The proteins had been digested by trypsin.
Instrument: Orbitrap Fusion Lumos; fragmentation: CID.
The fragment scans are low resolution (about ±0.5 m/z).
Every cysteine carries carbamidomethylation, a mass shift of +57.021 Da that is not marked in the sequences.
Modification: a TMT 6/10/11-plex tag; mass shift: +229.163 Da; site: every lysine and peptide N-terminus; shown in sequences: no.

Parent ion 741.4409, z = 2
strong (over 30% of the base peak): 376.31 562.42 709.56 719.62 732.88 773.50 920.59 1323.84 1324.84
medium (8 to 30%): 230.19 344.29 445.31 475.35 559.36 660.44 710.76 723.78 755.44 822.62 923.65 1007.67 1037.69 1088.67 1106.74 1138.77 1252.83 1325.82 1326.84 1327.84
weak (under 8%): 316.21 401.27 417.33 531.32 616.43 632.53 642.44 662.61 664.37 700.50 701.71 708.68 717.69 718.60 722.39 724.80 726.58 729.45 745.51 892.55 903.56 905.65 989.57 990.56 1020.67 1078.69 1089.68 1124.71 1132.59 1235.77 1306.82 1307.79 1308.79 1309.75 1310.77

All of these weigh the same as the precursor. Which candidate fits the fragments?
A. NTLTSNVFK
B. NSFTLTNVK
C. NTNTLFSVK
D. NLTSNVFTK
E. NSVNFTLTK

(C)
For the b and y ions, the match counts are 6 for A, 6 for B, 16 for C, 5 for D and 5 for E.

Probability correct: 99%
What each peak is: y1 376.31 | y2 475.35 | y3 562.42 | y4 709.56 | y5 822.62 | y6 923.65 | y7 1037.69 | y8 1138.77 | b1 344.29 | b2 445.31 | b3 559.36 | b4 660.44 | b5 773.50 | b6 920.59 | b7 1007.67 | b8 1106.74 | y6-H2O 905.65 | y7-NH3 1020.67 | b4-H2O 642.44 | b5-H2O 755.44 | b6-NH3 903.56 | b7-H2O 989.57 | b8-H2O 1088.67 | a1 316.21 | a2 417.33 | a3 531.32 | a5 745.51 | a6 892.55 | a8 1078.69 | precursor-H2O 2+ 732.88